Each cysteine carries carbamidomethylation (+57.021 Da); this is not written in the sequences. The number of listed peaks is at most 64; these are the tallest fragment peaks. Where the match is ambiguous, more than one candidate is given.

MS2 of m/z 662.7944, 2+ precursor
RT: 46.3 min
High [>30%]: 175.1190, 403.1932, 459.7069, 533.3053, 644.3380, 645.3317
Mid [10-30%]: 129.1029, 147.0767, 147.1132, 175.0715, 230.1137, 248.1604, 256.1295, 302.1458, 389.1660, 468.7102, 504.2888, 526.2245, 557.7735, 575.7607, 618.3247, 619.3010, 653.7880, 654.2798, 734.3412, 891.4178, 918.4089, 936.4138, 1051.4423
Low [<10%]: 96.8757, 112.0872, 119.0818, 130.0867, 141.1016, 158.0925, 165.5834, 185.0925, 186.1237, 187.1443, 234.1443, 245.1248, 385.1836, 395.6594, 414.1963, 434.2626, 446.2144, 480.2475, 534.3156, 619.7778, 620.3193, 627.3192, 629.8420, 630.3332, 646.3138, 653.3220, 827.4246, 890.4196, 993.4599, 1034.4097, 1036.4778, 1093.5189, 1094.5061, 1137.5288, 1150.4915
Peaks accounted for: y1 +K = 147.1132, y2 +S = 234.1443, y4 +RN = 504.2888, y6 +DD = 734.3412, y7 +W(ox) = 936.4138, y7^2 = 468.7102, y8 +D = 1051.4423, y8^2 = 526.2245, y9^2 +V = 575.7607, b2 +SS = 175.0715, b4 +VD = 389.1660, y1-H2O = 129.1029, y1-NH3 = 130.0867, y7-H2O = 918.4089, y7-H2O^2 = 459.7069, y8-NH3 = 1034.4097, b3-H2O = 256.1295, a2 = 147.0767, parent-H2O^2 = 653.7880, parent-NH3^2 = 654.2798, imm R-NH3 = 112.0872
Putative peptide: SSVDW(ox)DDRNSK (0.90)
Modified residues: oxidation on W5
Formula: C53H81N17O23
Precursor mass error: +3.9 ppm
Bond coverage: 7 of 10

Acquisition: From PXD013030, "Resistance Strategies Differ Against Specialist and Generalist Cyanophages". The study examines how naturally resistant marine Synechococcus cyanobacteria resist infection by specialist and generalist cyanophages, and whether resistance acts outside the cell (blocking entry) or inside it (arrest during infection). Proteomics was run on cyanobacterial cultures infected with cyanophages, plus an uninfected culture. Recorded for this sample: organism: Synechococcus; treatment: cyanophage infection. enzyme=trypsin. The measurements used Q Exactive as the mass spectrometer and HCD for fragmentation.